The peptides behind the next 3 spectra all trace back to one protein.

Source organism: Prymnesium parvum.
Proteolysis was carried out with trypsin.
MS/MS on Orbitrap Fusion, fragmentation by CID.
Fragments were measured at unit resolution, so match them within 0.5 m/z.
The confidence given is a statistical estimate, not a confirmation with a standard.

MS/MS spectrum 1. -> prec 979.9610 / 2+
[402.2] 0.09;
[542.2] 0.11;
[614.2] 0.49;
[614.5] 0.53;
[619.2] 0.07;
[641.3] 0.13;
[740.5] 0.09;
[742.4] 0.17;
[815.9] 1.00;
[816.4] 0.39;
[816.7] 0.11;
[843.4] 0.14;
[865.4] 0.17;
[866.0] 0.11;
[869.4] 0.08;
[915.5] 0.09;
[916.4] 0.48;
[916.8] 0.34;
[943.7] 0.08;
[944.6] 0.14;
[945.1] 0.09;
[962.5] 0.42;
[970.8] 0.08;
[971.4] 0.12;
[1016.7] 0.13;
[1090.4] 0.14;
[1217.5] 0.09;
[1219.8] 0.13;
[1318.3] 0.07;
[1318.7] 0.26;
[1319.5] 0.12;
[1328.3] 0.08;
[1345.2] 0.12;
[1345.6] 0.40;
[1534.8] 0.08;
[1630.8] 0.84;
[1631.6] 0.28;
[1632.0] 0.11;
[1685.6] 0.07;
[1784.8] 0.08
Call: ASAVPSGAVEM(ox)SNQPDQVR
P(correct): 0.99
Fragment matches:
  815.9 y15^2
  1630.8 y15
  614.5 y5
  1345.6 b14
  1631.6 y15+i
  1318.7 y11
  865.4 y16^2
  742.4 y6
  1090.4 y9
  944.6 y18^2
  1016.7 b11
  1219.8 y10
  641.3 b8
  542.2 a7
  740.5 b9
  1217.5 b13
  402.2 y3
  1784.8 b18
  970.8 precursor-H2O^2
  869.4 b10
  943.7 y8
  1685.6 b17

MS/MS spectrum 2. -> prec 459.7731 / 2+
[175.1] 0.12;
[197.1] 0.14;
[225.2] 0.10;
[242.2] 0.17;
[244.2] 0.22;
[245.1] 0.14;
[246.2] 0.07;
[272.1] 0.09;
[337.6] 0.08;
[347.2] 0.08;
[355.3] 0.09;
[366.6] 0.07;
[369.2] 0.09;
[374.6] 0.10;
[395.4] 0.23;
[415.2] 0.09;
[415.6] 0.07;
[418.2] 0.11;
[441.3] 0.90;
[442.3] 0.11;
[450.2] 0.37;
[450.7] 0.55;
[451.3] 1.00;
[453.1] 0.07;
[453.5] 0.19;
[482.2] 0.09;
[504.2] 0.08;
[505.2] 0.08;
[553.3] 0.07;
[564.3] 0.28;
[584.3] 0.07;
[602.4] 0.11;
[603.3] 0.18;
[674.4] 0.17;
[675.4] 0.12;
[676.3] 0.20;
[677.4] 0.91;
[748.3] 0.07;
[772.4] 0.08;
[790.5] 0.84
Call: KLILC(cam)SGK
P(correct): 0.99
Fragment matches:
  451.3 y4
  677.4 y6
  790.5 y7
  450.7 precursor-H2O^2
  564.3 y5
  242.2 b2
  225.2 b2-NH3
  355.3 b3

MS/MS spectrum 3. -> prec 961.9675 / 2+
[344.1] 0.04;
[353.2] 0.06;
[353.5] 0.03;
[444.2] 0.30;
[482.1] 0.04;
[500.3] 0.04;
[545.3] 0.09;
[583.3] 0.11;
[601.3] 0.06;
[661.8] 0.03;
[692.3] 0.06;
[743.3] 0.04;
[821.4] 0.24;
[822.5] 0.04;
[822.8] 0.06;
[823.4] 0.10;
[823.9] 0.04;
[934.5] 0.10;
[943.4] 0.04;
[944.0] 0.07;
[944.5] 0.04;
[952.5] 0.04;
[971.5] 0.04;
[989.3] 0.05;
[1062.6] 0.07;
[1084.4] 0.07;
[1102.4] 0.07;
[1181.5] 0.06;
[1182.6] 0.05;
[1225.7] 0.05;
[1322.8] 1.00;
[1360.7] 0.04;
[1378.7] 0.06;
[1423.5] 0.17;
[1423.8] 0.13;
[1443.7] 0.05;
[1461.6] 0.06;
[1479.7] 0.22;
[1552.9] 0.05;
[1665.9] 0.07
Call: EQIETPYQIEFTPAEK
P(correct): 0.99
Fragment matches:
  1322.8 y11
  444.2 y4
  821.4 y7
  1479.7 b12
  1423.8 y12
  583.3 b5-H2O
  934.5 y8
  545.3 y5
  1062.6 y9
  1084.4 b9-H2O
  1102.4 b9
  1665.9 y14
  692.3 y6
  1378.7 b11
  353.2 b3-H2O
  601.3 b5
  1461.6 b12-H2O
  1225.7 y10
  989.3 b8
  1552.9 y13
  500.3 b4
  822.5 y7+i
  1360.7 b11-H2O
  482.1 b4-H2O
  971.5 b8-H2O
  661.8 y11^2

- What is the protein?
  2-oxoglutarate dehydrogenase, mitochondrial (AB1Y20_005154, A0AB34J521).

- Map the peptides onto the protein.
  ASAVPSGAVEMSNQPDQVR (103-121), EQIETPYQIEFTPAEK (226-241), KLILCSGK (1000-1007).

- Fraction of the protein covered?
  Coverage 4% (43/1116 residues).